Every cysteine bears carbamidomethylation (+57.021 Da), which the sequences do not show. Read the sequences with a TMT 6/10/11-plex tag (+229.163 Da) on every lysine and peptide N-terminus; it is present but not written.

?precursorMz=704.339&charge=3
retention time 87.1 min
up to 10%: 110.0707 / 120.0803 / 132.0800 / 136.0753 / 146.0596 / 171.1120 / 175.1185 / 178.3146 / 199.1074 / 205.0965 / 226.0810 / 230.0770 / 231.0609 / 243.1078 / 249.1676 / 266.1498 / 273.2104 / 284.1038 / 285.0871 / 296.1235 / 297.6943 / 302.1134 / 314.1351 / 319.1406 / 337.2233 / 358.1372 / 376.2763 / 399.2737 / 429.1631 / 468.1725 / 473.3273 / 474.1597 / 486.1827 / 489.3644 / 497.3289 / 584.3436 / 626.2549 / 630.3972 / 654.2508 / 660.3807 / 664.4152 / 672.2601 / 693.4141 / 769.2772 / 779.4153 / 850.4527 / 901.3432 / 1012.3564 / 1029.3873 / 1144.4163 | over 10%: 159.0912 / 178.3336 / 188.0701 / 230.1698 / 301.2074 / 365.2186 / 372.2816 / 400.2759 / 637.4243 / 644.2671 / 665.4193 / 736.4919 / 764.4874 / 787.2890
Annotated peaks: 205.10 = y1; 319.14 = y2; 301.21 = b1; 400.28 = b2; 497.33 = b3; 665.42 = b5; 764.49 = b6; 302.11 = y2-17; 273.21 = a1; 372.28 = a2; 637.42 = a5; 736.49 = a6; 171.11 = internal AV; 199.11 = internal PT; 230.08 = internal DN; 231.06 = internal DD; 243.11 = internal NQ; 266.15 = internal PPA; 296.12 = internal PTD-18; 314.14 = internal PTD; 358.14 = internal DNQ; 365.22 = internal VPPA; 429.16 = internal PTDD; 474.16 = internal DDGW; 486.18 = internal PTDDG; 672.26 = internal PTDDGW; 159.09 = Imm-W; 230.17 = whole tag
Peptide candidates: {"AVPPAVPTDDGWDNQNW": "90%"}
Elemental formula: C92[13C]4H136N23[15N]O30
Monoisotopic mass: 2109.9959 Da
Cleavages seen: 7 of 16
Organism: Homo sapiens
Observed mass: 2109.995 Da
Order taken from the database: P4-A5, P7-Q15

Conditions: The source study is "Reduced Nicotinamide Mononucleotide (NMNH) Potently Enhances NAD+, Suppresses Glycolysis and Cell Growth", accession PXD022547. Source organism: Homo sapiens. Recorded for this sample: material: cultured cells. Digestion protease: trypsin. Recorded with HCD fragmentation (instrument: Orbitrap Fusion Lumos).